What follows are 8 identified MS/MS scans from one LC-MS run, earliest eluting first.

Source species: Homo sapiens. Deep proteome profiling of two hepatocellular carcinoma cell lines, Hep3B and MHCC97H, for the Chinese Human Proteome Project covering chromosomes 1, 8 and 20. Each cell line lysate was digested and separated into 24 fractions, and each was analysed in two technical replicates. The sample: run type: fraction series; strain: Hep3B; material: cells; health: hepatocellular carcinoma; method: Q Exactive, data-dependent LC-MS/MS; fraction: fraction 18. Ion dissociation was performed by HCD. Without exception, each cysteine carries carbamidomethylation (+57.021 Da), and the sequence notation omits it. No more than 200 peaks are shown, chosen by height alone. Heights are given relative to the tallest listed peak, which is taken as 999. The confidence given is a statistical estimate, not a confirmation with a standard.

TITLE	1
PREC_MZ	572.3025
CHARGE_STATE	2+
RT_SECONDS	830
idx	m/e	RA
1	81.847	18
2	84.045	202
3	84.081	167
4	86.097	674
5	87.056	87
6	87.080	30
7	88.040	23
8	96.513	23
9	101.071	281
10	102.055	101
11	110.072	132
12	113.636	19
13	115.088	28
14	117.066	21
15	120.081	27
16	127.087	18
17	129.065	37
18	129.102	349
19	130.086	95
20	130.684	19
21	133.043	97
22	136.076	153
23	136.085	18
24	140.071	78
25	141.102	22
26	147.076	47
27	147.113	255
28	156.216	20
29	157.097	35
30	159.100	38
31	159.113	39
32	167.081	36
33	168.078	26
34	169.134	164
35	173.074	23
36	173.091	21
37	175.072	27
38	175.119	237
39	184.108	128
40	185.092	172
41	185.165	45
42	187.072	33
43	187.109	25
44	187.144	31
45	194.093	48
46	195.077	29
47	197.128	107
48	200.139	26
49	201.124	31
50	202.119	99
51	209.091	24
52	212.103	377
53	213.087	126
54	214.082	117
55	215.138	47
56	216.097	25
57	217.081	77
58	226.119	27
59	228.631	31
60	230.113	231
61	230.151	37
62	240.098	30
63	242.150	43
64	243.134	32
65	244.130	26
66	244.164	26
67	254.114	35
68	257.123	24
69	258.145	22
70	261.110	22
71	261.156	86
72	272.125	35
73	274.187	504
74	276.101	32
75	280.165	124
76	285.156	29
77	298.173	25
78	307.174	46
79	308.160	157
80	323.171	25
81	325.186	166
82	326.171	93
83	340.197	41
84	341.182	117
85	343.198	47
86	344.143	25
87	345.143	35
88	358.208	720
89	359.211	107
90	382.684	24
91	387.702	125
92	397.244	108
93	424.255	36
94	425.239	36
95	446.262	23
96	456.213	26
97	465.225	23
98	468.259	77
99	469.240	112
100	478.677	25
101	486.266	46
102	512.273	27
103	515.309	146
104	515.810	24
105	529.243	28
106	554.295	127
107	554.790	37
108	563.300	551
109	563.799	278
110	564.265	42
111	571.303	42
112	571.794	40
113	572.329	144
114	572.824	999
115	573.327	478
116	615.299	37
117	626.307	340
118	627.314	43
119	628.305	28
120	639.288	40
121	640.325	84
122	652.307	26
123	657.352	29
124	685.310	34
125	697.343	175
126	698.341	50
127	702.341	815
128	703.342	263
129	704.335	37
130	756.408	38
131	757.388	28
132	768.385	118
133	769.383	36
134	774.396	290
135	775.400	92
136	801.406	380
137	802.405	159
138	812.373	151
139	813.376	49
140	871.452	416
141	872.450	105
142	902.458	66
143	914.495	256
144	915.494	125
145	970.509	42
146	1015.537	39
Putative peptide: QTLVSEQPNK (very strong, 99%)
Organism: Homo sapiens
Matched peaks:
y1	147.113
y2	261.156
y3	358.208
y4	486.266
y5(2+)	308.160
y6	702.341
y7	801.406
y8	914.495
y9	1015.537
b2	230.113
b3	343.198
y1-18	129.102
y1-17	130.086
y2-17	244.130
y3-18	340.197
y3-17	341.182
y4-18	468.259
y4-17	469.240
y6-17	685.310
b2-18	212.103
b2-17	213.087
b3-18	325.186
b3-17	326.171
b4-18	424.255
b4-17	425.239
b5-17	512.273
b6-18	640.325
b7-18	768.385
a1	101.071
a2	202.119
p-18(2+)	563.300
internal-VS-28	159.113
internal-VS	187.109
internal-TL-28	187.144
internal-TL-18	197.128
internal-TL	215.138
internal-SE	217.081
internal-QP	226.119
internal-SEQ	345.143
immonium E-18	84.045
immonium K-17	84.081
immonium L/I	86.097
immonium N	87.056
immonium E	102.055
y3+i	359.211
p-18(2+)+i	563.799
y6+i	703.342
b7-18+i	769.383
y7+i	802.405
y8+i	915.494

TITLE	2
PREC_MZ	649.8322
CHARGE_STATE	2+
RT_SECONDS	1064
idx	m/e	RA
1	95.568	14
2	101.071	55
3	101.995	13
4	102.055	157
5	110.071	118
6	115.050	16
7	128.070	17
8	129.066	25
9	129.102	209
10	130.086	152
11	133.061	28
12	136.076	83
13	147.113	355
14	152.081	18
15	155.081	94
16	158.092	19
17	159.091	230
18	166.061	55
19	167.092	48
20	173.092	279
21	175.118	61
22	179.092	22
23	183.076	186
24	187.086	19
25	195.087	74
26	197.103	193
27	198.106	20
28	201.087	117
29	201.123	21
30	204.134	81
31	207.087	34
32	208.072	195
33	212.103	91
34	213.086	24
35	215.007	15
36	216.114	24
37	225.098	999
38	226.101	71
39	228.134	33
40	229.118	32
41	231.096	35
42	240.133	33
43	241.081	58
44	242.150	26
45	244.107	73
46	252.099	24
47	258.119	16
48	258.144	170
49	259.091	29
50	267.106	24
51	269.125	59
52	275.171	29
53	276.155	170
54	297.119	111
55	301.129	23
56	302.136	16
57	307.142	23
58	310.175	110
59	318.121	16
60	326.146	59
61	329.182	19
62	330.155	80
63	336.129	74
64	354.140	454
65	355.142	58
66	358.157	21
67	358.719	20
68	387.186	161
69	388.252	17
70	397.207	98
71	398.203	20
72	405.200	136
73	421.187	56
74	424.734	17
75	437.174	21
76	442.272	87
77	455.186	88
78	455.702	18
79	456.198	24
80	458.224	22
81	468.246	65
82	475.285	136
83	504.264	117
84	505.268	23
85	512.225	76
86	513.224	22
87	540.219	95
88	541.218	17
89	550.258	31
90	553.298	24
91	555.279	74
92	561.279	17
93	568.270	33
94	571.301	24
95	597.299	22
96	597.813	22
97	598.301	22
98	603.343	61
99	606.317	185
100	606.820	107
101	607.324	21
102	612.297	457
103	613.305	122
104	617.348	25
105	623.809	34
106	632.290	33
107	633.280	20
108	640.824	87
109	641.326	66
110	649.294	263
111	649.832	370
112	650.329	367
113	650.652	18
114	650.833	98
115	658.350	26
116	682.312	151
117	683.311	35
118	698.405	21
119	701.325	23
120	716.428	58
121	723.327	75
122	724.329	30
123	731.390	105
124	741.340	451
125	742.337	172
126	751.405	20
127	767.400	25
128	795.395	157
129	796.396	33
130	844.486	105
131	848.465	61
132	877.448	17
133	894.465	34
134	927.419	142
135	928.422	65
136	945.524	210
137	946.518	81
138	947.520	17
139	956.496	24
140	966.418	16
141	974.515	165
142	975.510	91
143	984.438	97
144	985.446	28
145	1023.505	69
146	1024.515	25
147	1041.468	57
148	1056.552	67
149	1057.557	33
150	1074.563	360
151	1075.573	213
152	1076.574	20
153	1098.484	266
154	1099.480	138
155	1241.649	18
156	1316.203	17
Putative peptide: SHETLNIVEEK (very strong, 99%)
Organism: Homo sapiens
Matched peaks:
y1	147.113
y2	276.155
y3	405.200
y4	504.264
y5	617.348
y6	731.390
y8	945.524
y9	1074.563
y10(2+)	606.317
b2	225.098
b3	354.140
b4	455.186
b5	568.270
b6	682.312
b7	795.395
b7(2+)	398.203
b8	894.465
b9	1023.505
y1-18	129.102
y1-17	130.086
y2-18	258.144
y3-18	387.186
y9-18	1056.552
b2-18	207.087
b3-18	336.129
b4-18	437.174
b5-18	550.258
a2	197.103
a3	326.146
a7	767.400
p-18(2+)	640.824
p(2+)	649.832
internal-VE-28	201.123
internal-ET-18	213.086
internal-LN	228.134
internal-VE	229.118
internal-ET	231.096
internal-EE-18	241.081
internal-EE	259.091
internal-HE	267.106
internal-TLN	329.182
internal-VEE	358.157
internal-ETLN	458.224
immonium E	102.055
immonium H	110.071
a2+i	198.106
b2+i	226.101
b3+i	355.142
y4+i	505.268
y10(2+)+i	606.820
y10(2+)+2i	607.324
p-18(2+)+i	641.326
p(2+)+i	650.329
p(2+)+2i	650.833
b6+i	683.311
b7+i	796.396
b9+i	1024.515
y9-18+i	1057.557
y9+i	1075.573
y9+2i	1076.574
Probably co-isolated: EAGGGWEGSASYK, charge 2, m/z 649.79; its peaks: b2 201.087, y2 310.175, y3 397.207, y4 468.246, y5 555.279, y6 612.297, y7 741.340, y8 927.419, y9 984.438, y11 1098.484

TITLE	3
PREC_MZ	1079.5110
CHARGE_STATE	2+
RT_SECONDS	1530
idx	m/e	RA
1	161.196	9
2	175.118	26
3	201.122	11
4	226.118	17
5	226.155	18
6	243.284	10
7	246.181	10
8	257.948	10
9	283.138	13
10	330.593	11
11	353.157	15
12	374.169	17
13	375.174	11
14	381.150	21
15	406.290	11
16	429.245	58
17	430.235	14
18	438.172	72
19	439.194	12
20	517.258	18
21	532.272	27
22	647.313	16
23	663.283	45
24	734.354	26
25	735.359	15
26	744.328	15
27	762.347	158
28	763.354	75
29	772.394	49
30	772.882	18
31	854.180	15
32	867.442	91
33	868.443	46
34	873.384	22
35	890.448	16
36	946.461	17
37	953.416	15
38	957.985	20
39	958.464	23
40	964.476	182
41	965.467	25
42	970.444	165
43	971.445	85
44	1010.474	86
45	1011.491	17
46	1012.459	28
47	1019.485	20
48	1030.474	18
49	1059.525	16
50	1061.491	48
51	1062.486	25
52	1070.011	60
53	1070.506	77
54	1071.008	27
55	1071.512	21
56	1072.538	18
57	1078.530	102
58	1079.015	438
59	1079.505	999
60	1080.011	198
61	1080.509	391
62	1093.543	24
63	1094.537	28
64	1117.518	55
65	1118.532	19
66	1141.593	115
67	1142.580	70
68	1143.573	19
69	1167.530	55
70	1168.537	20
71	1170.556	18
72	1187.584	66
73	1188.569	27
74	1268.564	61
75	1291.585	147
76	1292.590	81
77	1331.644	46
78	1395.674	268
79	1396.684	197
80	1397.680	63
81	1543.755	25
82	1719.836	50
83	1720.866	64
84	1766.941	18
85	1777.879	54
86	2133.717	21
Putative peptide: GGEHGPQVPLSQPPEDELDR at M+1 (strong, 90%)
Organism: Homo sapiens
Matched peaks:
y1	175.118
y4	532.272
y7	873.384
y8	970.444
y12	1395.674
y15	1719.836
b4	381.150
b5	438.172
b7	663.283
b8	762.347
b11	1059.525
b12	1187.584
y8-17	953.416
y10-18	1167.530
b8-18	744.328
b12-17	1170.556
a4	353.157
a8	734.354
p-18(2+)	1070.011
p(2+)	1079.015
internal-GPQ	283.138
a8+i	735.359
b8+i	763.354
y8+i	971.445
p-18(2+)+i	1070.506
p-18(2+)+2i	1071.008
p-18(2+)+3i	1071.512
y10-18+i	1168.537
y12+i	1396.684
y12+2i	1397.680

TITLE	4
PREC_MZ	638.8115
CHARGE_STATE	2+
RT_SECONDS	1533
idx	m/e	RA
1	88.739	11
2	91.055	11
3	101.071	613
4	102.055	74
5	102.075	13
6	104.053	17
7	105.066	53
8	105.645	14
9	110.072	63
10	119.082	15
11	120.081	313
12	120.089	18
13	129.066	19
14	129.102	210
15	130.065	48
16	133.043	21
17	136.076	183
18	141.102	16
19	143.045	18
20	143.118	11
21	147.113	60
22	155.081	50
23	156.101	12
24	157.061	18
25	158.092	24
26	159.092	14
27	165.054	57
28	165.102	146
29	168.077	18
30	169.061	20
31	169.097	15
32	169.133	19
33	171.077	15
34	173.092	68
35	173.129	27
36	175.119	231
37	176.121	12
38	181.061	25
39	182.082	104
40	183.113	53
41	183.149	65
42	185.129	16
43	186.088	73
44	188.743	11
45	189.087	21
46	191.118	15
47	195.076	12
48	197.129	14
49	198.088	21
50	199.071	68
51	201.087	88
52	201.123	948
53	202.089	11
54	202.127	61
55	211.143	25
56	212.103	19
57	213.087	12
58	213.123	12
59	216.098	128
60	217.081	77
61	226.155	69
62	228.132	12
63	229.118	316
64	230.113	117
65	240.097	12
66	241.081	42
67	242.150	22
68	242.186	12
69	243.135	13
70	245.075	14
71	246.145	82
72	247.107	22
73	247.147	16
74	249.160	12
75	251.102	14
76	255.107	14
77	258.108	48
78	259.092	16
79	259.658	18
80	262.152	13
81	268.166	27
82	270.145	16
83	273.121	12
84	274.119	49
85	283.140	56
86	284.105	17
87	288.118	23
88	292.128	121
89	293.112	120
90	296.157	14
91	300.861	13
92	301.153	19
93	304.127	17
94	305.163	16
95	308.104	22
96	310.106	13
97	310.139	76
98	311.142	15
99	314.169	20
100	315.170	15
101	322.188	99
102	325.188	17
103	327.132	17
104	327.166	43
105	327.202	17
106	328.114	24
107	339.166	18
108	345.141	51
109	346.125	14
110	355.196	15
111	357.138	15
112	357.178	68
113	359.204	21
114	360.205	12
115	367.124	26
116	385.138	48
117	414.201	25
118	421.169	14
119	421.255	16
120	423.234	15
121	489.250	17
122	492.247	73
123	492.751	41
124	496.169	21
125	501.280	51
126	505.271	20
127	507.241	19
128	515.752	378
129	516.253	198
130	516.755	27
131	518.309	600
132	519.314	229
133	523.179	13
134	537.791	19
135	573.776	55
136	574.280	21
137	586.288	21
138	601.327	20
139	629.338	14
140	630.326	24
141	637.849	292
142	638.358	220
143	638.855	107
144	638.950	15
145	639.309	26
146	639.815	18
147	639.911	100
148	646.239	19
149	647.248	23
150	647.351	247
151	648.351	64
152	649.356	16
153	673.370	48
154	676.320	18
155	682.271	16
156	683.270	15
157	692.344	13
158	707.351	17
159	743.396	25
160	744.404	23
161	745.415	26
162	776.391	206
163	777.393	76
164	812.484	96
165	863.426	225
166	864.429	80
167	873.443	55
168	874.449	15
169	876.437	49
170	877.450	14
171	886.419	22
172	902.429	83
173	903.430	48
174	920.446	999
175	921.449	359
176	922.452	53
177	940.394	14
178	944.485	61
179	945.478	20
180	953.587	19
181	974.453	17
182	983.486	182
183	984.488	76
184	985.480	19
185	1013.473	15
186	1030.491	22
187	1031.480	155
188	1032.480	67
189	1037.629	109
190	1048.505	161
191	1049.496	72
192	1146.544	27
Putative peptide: DLQGSEEPVFR (very strong, 99%)
Organism: Homo sapiens
Matched peaks:
y1	175.119
y2	322.188
y3	421.255
y4	518.309
y5	647.351
y6	776.391
y7	863.426
y8	920.446
y9	1048.505
b2	229.118
b3	357.178
b4	414.201
y1-17	158.092
y2-17	305.163
y4-17	501.280
y5-18	629.338
y5-17	630.326
y8-18	902.429
y9-18	1030.491
y9-17	1031.480
y9-18(2+)	515.752
b3-18	339.166
a2	201.123
internal-PV-28	169.133
internal-QG	186.088
internal-SE-28	189.087
internal-PV	197.129
internal-SE-18	199.071
internal-SE	217.081
internal-EE-18	241.081
internal-LQ	242.150
internal-QGS-18	255.107
internal-EE	259.092
internal-QGS	273.121
internal-SEE-18	328.114
internal-SEE	346.125
immonium Q	101.071
immonium E	102.055
immonium F	120.081
immonium Q+i	102.075
y1+i	176.121
a2+i	202.127
y9-18(2+)+i	516.253
y9-18(2+)+2i	516.755
y4+i	519.314
y5+i	648.351
y5+2i	649.356
y6+i	777.393
y7+i	864.429
y8-18+i	903.430
y8+i	921.449
y8+2i	922.452
y9-17+i	1032.480

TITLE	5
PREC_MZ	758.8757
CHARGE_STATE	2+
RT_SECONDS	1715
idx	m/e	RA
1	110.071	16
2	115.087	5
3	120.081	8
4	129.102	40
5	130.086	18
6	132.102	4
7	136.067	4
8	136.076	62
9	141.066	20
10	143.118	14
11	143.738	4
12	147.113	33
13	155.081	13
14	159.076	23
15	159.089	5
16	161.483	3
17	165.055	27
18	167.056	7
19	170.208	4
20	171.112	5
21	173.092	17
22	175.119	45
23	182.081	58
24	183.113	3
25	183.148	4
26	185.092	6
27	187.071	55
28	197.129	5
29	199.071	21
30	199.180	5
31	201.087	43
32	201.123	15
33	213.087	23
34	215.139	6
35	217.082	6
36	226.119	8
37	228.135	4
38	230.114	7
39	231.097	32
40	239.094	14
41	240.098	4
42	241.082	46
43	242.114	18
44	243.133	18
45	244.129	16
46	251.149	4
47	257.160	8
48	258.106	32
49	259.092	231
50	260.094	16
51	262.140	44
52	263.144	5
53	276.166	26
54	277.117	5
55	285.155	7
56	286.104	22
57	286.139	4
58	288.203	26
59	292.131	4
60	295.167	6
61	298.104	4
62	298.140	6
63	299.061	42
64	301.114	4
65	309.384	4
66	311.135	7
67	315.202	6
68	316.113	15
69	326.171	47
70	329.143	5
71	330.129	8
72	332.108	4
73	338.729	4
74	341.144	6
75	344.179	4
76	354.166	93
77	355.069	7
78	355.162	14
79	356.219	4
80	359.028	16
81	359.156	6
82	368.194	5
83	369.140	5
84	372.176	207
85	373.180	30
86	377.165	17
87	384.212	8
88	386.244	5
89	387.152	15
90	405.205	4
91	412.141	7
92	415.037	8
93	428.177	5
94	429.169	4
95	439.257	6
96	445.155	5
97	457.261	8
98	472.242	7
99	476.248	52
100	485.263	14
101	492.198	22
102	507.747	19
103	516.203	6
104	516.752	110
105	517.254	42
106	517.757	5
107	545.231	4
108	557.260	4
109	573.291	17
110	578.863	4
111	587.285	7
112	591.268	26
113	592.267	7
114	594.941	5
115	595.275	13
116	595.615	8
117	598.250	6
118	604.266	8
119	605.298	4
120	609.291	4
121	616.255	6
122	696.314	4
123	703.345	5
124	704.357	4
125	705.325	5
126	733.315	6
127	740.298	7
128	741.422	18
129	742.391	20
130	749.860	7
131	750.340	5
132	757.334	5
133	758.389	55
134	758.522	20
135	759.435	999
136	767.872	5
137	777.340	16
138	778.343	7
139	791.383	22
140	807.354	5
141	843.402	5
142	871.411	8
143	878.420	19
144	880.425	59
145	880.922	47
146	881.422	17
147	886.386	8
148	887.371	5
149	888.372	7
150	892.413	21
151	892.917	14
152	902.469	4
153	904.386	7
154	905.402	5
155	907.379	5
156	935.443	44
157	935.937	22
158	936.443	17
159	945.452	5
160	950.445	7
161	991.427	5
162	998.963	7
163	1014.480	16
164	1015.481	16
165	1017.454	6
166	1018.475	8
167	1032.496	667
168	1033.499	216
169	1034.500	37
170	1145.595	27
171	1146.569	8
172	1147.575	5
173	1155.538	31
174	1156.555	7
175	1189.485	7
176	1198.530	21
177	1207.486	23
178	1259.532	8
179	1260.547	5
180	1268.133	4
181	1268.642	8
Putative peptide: EELLPGSSIDAETR (very strong, 99%)
Organism: Homo sapiens
Matched peaks:
y1	175.119
y2	276.166
y3	405.205
y4	476.248
y5	591.268
y7	791.383
y8	878.420
y9	935.443
y10	1032.496
y10(2+)	516.752
y11(2+)	573.291
b2	259.092
b3	372.176
b4	485.263
y10-18	1014.480
y10-18(2+)	507.747
b2-18	241.082
b3-18	354.166
a2	231.097
a3	344.179
internal-PG	155.081
internal-DA-28	159.076
internal-AE-28	173.092
internal-SI-18	183.113
internal-DA	187.071
internal-AE	201.087
internal-SI	201.123
internal-EL-28	215.139
internal-PGS	242.114
internal-EL	243.133
internal-DAE-18	298.104
internal-DAE	316.113
internal-PGSS	329.143
internal-ELL	356.219
internal-PGSSID	557.260
b2+i	260.094
b3+i	373.180
y10(2+)+i	517.254
y10(2+)+2i	517.757
y5+i	592.267
y9+i	936.443
y10-18+i	1015.481
y10+i	1033.499
y10+2i	1034.500

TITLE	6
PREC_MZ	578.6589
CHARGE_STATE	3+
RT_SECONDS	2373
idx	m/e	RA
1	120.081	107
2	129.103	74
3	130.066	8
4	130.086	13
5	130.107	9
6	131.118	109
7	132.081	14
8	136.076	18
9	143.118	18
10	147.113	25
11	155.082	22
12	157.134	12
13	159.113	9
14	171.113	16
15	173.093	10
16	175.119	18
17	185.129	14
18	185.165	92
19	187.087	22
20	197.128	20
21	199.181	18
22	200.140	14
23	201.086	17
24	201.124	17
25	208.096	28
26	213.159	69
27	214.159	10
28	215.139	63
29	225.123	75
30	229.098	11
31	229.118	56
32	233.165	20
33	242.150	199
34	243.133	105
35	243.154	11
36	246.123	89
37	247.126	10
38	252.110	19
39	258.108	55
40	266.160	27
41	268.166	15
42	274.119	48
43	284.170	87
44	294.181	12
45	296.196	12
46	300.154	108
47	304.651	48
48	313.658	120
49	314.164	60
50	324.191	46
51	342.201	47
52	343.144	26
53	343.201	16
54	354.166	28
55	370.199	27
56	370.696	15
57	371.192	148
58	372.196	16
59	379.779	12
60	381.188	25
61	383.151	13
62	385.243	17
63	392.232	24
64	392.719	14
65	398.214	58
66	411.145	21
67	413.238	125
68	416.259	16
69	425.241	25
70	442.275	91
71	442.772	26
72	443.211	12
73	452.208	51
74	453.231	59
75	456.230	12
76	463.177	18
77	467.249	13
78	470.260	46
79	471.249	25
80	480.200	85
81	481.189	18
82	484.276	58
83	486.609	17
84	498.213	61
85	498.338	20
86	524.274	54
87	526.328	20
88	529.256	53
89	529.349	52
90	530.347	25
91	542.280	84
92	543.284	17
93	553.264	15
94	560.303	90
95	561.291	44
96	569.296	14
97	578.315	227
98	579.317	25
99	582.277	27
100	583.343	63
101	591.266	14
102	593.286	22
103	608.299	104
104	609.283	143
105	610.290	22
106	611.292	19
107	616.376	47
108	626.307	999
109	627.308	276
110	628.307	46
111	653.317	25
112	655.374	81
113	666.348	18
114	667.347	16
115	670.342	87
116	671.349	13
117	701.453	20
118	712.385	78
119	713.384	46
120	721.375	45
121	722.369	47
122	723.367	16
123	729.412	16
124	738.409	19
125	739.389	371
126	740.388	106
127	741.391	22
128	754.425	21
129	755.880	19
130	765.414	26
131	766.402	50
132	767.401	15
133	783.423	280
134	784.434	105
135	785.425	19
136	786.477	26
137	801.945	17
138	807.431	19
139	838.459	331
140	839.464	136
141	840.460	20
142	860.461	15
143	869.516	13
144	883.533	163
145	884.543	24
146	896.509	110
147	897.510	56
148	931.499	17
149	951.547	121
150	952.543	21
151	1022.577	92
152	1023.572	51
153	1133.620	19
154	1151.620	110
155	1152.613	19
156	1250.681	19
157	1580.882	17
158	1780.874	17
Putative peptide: IQELVEAIVLPMNHK (very strong, 99%)
Organism: Homo sapiens
Matched peaks:
y1	147.113
y2	284.170
y3	398.214
y4	529.256
y5	626.307
y5(2+)	313.658
y6	739.389
y6(2+)	370.199
y7	838.459
y8	951.547
y9	1022.577
y10	1151.620
y11	1250.681
b2	242.150
b3	371.192
b4	484.276
b5	583.343
b6	712.385
b7	783.423
b8	896.509
y1-18	129.103
y1-17	130.086
y2-18	266.160
y3-17	381.188
y5-17	609.283
y6-17	722.369
y10-18	1133.620
y14-18(2+)	801.945
b2-17	225.123
b3-17	354.166
b4-17	467.249
b7-18	765.414
b7-17	766.402
b14-18(2+)	785.425
internal-AI-28	157.134
internal-EA-28	173.093
internal-AI	185.129
internal-LV-28	185.165
internal-EA	201.086
internal-VE-28	201.124
internal-LV	213.159
internal-EL-28	215.139
internal-VE	229.118
internal-EL	243.133
internal-NH	252.110
internal-QE	258.108
internal-VEA	300.154
internal-ELV-18	324.191
internal-ELV	342.201
internal-PMN	343.144
internal-MNH	383.151
internal-LVEA	413.238
internal-LPMN	456.230
internal-QELV	470.260
internal-PMNH	480.200
y1-18+i	130.107
b2+i	243.154
internal-ELV+i	343.201
y6(2+)+i	370.696
b3+i	372.196
y5-17+i	610.290
y5+i	627.308
y5+2i	628.307
b6+i	713.384
y6-17+i	723.367
y6+i	740.388
y6+2i	741.391
b7-17+i	767.401
b7+i	784.434
y7+i	839.464
y7+2i	840.460
b8+i	897.510
y8+i	952.543
y9+i	1023.572

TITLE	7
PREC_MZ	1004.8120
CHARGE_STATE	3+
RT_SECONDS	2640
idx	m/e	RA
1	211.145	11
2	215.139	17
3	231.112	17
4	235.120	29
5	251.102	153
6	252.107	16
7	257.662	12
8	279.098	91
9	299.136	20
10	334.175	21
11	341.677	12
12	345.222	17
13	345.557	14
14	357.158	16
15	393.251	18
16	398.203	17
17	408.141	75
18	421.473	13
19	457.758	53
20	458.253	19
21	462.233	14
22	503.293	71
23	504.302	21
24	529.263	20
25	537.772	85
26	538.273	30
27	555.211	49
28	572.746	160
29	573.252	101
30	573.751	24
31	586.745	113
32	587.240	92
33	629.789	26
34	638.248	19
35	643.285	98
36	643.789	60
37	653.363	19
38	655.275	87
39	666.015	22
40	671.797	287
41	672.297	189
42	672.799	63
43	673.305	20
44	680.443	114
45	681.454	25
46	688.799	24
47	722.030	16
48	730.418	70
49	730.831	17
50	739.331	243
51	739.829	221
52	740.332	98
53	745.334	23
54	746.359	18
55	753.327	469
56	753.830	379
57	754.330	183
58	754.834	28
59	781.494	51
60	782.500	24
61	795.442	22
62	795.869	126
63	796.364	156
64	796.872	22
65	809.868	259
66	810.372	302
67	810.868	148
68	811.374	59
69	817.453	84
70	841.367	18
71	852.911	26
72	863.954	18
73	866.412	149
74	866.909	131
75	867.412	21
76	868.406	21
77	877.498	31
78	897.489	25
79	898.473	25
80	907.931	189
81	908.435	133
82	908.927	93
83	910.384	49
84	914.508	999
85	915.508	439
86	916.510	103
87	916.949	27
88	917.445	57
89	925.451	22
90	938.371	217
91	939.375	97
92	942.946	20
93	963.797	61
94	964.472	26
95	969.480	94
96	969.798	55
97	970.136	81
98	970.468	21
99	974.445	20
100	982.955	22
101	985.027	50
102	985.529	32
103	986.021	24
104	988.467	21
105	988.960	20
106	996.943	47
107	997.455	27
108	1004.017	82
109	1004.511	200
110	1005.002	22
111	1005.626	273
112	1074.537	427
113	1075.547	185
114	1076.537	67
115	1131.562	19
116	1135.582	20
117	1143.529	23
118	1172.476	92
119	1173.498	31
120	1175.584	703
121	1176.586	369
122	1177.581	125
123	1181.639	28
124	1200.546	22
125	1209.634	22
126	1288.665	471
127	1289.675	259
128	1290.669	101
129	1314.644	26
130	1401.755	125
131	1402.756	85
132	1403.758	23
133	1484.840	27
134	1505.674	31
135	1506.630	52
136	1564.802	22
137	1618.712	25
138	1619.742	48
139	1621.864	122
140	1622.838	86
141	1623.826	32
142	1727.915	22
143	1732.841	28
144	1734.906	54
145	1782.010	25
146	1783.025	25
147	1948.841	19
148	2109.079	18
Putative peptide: [+42.0106]-GWEFMWNERLGYILTCPSNLGTGLR (strong, 90%)
Matched peaks:
y3	345.222
y5	503.293
y7	730.418
y8	817.453
y9	914.508
y9(2+)	457.758
y10	1074.537
y10(2+)	537.772
y11	1175.584
y12	1288.665
y13	1401.755
y14	1564.802
y16	1734.906
y9-17	897.489
y10-17(2+)	529.263
internal-PSN	299.136
internal-LGY	334.175
y5+i	504.302
y10(2+)+i	538.273
y9+i	915.508
y9+2i	916.510
y10+i	1075.547
y11+i	1176.586
y11+2i	1177.581
y12+i	1289.675
y12+2i	1290.669
y13+i	1402.756
y13+2i	1403.758

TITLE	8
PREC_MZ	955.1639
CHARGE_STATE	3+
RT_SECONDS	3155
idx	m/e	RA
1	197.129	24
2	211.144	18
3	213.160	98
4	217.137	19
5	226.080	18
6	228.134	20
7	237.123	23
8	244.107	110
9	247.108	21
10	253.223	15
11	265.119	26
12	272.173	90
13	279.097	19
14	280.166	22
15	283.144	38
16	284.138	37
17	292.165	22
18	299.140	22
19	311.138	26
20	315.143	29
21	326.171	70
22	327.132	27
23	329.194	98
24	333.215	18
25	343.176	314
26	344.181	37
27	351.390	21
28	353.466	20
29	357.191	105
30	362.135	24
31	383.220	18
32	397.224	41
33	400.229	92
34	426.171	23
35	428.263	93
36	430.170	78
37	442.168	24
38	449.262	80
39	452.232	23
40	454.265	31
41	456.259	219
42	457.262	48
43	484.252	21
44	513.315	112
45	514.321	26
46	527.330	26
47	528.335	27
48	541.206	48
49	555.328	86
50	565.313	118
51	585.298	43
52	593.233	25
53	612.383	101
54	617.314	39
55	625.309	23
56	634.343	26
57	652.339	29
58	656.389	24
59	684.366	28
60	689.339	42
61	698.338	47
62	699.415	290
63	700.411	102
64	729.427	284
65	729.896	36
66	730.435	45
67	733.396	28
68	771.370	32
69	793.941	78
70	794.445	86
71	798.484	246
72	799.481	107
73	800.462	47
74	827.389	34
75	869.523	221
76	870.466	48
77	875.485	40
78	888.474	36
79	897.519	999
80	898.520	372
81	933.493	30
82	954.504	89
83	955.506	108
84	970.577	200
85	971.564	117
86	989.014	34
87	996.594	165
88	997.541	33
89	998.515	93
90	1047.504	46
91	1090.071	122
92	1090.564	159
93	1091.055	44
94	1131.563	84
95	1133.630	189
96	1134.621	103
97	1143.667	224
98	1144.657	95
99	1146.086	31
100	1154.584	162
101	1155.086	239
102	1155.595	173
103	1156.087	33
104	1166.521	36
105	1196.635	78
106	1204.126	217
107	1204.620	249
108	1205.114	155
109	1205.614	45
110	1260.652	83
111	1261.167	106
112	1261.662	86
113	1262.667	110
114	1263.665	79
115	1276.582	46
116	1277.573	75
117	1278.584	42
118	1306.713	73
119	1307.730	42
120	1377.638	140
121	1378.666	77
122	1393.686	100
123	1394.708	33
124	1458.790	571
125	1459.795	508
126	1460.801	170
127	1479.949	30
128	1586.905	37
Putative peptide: VGWLVEWQDYKPVEYTAVSVLAGPR at M+1 (strong, 90%)
Organism: Homo sapiens
Matched peaks:
y2	272.173
y3	329.194
y4	400.229
y5	513.315
y6	612.383
y7	699.415
y8	798.484
y9	869.523
y10	970.577
y11	1133.630
y12	1262.667
y14	1458.790
y14(2+)	729.896
y15	1586.905
y15(2+)	793.941
y16(2+)	875.485
y19(2+)	1090.071
y20(2+)	1154.584
y21(2+)	1204.126
y22(2+)	1260.652
b3	343.176
b4	456.259
b5	555.328
b6	684.366
b7	870.466
b8	998.515
b10	1276.582
y20-17(2+)	1146.086
a4	428.263
a5	527.330
internal-PV	197.129
internal-LV	213.160
internal-YT-28	237.123
internal-GW	244.107
internal-YT-18	247.108
internal-YT	265.119
internal-DY	279.097
internal-YK	292.165
internal-WQ	315.143
internal-PVE	326.171
internal-GWL	357.191
internal-WQD	430.170
internal-KPVE	454.265
internal-WQDY	593.233
b3+i	344.181
b4+i	457.262
y5+i	514.321
a5+i	528.335
y15(2+)+i	794.445
y8+i	799.481
y19(2+)+i	1090.564
y20(2+)+i	1155.086
y20(2+)+2i	1155.595
y20(2+)+3i	1156.087
y21(2+)+i	1204.620
y21(2+)+2i	1205.114
y21(2+)+3i	1205.614
y12+i	1263.665
y14+i	1459.795
y14+2i	1460.801